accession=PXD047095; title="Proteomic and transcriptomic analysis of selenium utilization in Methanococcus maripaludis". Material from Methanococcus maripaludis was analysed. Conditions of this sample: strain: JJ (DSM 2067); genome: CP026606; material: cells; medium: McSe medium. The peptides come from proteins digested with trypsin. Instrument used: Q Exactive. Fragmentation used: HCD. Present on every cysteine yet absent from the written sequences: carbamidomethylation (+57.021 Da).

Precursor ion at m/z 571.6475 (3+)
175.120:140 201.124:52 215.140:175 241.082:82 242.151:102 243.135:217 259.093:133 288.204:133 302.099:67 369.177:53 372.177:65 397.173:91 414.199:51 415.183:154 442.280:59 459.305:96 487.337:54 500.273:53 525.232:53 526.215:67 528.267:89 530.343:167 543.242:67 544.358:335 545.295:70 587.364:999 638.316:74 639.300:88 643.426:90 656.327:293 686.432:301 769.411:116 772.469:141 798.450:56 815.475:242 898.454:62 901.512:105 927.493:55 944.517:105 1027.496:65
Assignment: LEGDLQIEEVGAK[Carbamyl]LR [highly likely, 90%]
Monoisotopic mass: 1711.9105 Da
Precursor error: +6.0 ppm
Explained intensity: 80%
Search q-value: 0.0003
Observed mass: 1711.921 Da
Residues the ladder does not order: L1-E2, G3-D4
Peak annotations: 175.120 y1, 288.204 y2, 459.305 y3, 530.343 y4, 587.364 y5, 686.432 y6, 815.475 y7, 944.517 y8, 243.135 b2, 415.183 b4, 528.267 b5, 656.327 b6, 769.411 b7, 898.454 b8, 1027.496 b9, 442.280 y3-NH3, 798.450 y7-NH3, 927.493 y8-NH3, 397.173 b4-H2O, 638.316 b6-H2O, 639.300 b6-NH3, 215.140 a2, 500.273 a5, 241.082 internal EE-H2O, 242.151 internal LQ, 259.093 internal EE, 302.099 internal EGD, 372.177 internal IEE, 414.199 internal GDLQ